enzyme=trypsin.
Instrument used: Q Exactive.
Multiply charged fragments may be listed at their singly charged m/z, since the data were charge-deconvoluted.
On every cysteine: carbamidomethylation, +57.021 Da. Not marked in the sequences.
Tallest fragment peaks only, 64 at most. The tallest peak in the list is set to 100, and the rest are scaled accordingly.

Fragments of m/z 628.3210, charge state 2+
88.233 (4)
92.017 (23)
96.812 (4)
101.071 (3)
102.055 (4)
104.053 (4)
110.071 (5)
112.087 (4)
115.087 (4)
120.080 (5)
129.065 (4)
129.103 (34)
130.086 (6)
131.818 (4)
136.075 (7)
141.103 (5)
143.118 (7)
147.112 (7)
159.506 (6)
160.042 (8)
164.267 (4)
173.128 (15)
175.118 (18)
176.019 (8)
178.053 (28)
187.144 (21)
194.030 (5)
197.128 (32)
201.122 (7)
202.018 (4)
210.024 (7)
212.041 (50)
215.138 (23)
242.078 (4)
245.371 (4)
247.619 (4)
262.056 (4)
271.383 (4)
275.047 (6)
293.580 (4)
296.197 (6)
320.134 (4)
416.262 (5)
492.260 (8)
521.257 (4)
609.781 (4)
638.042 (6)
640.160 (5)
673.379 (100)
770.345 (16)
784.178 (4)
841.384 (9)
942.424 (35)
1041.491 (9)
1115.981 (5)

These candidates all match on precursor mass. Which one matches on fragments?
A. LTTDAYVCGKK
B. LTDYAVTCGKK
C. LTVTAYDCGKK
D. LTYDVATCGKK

Select C (LTVTAYDCGKK).

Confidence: 99%
Labelled peaks: 129.103: y1-H2O | 130.086: y1-NH3 | 136.075: imm Y | 147.112: y1 | 187.144: a2 | 197.128: b2-H2O | 215.138: b2 | 296.197: b3-H2O | 492.260: y4 | 521.257: y9++ | 770.345: y6 | 841.384: y7 | 942.424: y8 | 1041.491: y9